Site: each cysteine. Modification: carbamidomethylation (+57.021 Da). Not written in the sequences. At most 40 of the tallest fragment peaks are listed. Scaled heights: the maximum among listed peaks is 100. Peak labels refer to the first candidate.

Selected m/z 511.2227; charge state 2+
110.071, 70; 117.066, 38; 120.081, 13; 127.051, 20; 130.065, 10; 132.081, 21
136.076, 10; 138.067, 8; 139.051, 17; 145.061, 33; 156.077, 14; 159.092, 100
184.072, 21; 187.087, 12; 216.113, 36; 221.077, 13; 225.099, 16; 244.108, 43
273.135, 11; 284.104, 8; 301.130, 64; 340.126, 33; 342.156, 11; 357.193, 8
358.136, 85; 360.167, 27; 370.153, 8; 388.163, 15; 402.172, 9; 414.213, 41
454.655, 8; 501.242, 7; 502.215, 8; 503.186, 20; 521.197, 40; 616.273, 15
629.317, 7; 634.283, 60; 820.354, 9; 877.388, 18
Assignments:
221.077: y2 +SD
358.136: y3 +H
521.197: y4 +Y
634.283: y5 +L
820.354: y6 +W
877.388: y7 +G
145.061: b2 +GS
388.163: b4 +GW
501.242: b5 +L
340.126: y3-H2O
503.186: y4-H2O
616.273: y5-H2O
127.051: b2-H2O
184.072: b3-H2O
370.153: b4-H2O
117.066: a2
360.167: a4
502.215: prec-H2O++
216.113: int(GW-CO)
225.099: int(HS)
244.108: int(GW)
273.135: int(YH-CO)
301.130: int(YH)
357.193: int(GWL)
414.213: int(LYH)
110.071: Imm-H
136.076: Imm-Y
159.092: Imm-W
Candidates, best first:
- GSGWLYHSD	99%
Theoretical neutral mass: 1020.4301 Da; Matched intensity: 86%; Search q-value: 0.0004; Protein match: Plakophilin-1 (PKP1, Q13835); Location: 539-547; Species: Homo sapiens; Residues whose order the peaks leave open: G1-S2, S8-D9

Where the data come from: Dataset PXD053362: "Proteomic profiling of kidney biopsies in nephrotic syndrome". The sample is from Homo sapiens. Kidney biopsies from children and adults with idiopathic nephrotic syndrome, classified as minimal change disease or focal segmental glomerulosclerosis across three age groups, were laser-microdissected into glomeruli and tubulointerstitium and analysed by label-free proteomics. The aim was to find proteomic patterns related to histological pattern and age. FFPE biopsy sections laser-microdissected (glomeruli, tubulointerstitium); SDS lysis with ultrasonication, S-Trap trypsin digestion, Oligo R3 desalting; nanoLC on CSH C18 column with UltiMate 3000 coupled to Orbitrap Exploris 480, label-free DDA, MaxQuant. The sample: material: laser-microdissected kidney biopsy tissue (FFPE); clinical group: idiopathic nephrotic syndrome. The protease used was trypsin. Recorded with HCD fragmentation (instrument: Orbitrap Exploris 480).